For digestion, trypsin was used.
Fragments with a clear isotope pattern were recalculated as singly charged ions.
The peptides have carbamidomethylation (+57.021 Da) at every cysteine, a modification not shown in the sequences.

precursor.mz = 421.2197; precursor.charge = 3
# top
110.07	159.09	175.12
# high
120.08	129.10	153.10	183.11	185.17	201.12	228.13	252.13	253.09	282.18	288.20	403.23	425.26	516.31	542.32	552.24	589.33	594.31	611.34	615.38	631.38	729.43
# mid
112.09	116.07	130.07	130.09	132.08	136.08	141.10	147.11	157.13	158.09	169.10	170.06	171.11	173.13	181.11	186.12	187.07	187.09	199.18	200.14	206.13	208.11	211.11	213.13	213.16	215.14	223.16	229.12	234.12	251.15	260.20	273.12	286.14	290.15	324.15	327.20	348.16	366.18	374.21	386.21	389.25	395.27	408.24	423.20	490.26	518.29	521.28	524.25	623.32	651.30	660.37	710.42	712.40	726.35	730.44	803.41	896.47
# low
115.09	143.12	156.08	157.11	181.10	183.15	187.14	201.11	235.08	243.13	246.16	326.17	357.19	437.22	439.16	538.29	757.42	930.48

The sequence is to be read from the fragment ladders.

Precursor neutral mass is 1260.637 Da (m/z 421.2197, charge state 3+).

Reading the y ions from the C-terminus, with water plus a proton (19.018) as the start:
y1 175.12: +156.10 = R
y2 288.20: +113.08 = L/I
y3 425.26: +137.06 = H
y4 611.34: +186.08 = W
y(n) 896.47: +285.13 = a gap, perhaps E + R, or V + W
From the last y ion to the whole peptide (MH+): 365.17 = a stretch that the mass alone does not identify

Here is the b series, read from the N-terminus and starting from a proton (1.007):
b2 253.09: +252.08 = a gap, perhaps D + H
b3 366.18: +113.09 = L/I
b4 423.20: +57.02 = G
b5 552.24: +129.04 = E
b6 651.30: +99.06 = V

Sequence with mass gaps: {252.08}LGEVWHLR. L = Leu or Ile.

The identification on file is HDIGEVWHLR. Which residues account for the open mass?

HD accounts for the 252.08 gap (calc. 252.086).
Calculated mass 1260.636 Da; observed 1260.637 Da.

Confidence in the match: 99%
Matched peaks: imm H (110.07), imm R-NH3 (112.09), int(IG-CO) (143.12), y1-H2O (157.11), y1-NH3 (158.09), imm W (159.09), int(IG) (171.11), y1 (175.12), int(GE) (187.07), int(DI-CO) (201.12), y3²⁺ (213.13), int(HL-CO) (223.16), int(DI) (229.12), b2-H2O (235.08), int(HL) (251.15), b2 (253.09), int(DIG) (286.14), y2 (288.20), int(WH) (324.15), b3-H2O (348.16), b3 (366.18), y3-NH3 (408.24), b4 (423.20), y3 (425.26), b5 (552.24), y4-NH3 (594.31), y4 (611.34), a6 (623.32), b6 (651.30), y7 (896.47)